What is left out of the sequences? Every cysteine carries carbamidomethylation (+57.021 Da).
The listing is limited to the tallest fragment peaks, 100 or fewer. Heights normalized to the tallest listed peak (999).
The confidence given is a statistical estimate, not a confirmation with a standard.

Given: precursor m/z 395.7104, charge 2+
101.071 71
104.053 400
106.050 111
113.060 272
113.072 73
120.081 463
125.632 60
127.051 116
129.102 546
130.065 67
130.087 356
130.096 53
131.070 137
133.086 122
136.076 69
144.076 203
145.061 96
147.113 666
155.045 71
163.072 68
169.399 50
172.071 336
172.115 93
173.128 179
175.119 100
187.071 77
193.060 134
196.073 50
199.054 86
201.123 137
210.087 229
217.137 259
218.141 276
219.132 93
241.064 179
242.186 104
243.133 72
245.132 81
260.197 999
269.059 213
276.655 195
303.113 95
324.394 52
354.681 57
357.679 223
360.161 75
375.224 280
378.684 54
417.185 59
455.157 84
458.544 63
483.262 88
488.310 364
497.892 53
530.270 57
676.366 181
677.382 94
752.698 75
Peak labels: 104.053 imm(M) | 129.102 y1-H2O | 130.087 y1-NH3 | 144.076 a2 | 147.113 y1 | 155.045 b2-NH3 | 172.071 b2 | 242.186 y2-H2O | 260.197 y2 | 303.113 b3 | 360.161 int(MID) | 375.224 y3 | 488.310 y4 | 676.366 y6
Proposed peptide: NGMIDLK, secure, 99%
Mods: none | Intensity explained: 47% | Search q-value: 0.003 | Species: Homo sapiens | Neutral mass: 789.406 Da | Specificity: one end was not made by the enzyme | Residues whose order the peaks leave open: none

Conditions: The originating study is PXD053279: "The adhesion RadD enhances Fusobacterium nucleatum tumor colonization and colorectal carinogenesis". Source organism: Homo sapiens. Surface biotinylated F. nucleatum membrane proteins were bound to streptavidin agarose and incubated with HCT116 membrane proteins. Eluates were reduced, alkylated and trypsin digested, then analysed on a Q Exactive HF. Sample conditions: strain: HCT116 (prey membrane proteins); material: streptavidin pull-down eluate; genotype: radD deletion F. nucleatum bait; treatment: bait: biotinylated F. nucleatum membrane proteins. enzyme=trypsin. Instrument: Q Exactive HF (fragmentation by HCD).